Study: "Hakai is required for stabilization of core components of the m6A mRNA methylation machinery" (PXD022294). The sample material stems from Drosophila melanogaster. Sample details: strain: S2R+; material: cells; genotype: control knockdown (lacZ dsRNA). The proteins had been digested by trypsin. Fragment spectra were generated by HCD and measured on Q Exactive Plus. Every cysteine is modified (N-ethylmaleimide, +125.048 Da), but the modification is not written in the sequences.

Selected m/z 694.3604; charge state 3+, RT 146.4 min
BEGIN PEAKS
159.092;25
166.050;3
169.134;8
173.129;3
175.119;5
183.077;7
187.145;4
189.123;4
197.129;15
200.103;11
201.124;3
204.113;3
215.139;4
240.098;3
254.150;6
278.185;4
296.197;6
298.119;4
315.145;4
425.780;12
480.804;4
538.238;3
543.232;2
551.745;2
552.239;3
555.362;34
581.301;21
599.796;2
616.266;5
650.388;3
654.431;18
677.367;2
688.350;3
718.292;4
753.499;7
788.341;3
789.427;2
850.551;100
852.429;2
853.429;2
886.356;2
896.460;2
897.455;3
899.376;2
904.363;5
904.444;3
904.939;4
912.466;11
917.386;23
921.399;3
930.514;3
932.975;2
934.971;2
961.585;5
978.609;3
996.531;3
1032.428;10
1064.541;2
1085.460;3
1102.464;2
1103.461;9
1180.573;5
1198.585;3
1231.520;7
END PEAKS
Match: AQSEKDEEWQPVVPLAVR
Probability: 99%
Modifications: none
Precursor mass error: +0.2 ppm
Backbone bonds with an ion: 10 of 17
Protein: HEAT repeat-containing protein 1 homolog (Heatr1, Q9VM75)
Position in protein: 574-591
Organism: Drosophila melanogaster
Residues the ladder does not order: A1-Q2, S3-E7, P14-A16
Peaks accounted for: 159.092 (immonium W); 169.134 (internal PV-CO); 175.119 (y1); 183.077 (b2-NH3); 197.129 (internal PV); 200.103 (b2); 278.185 (y5++); 296.197 (internal PVV); 315.145 (internal WQ); 425.780 (y8++); 543.232 (b9-H2O++); 552.239 (b9++); 555.362 (y5); 616.266 (b10++); 654.431 (y6); 753.499 (y7); 788.341 (b7); 850.551 (y8); 899.376 (b8-H2O); 904.444 (b16++); 904.939 (b16++ M+1); 917.386 (b8); 932.975 (y16-NH3++); 961.585 (y9-NH3); 978.609 (y9); 1085.460 (b9-H2O); 1103.461 (b9); 1231.520 (b10)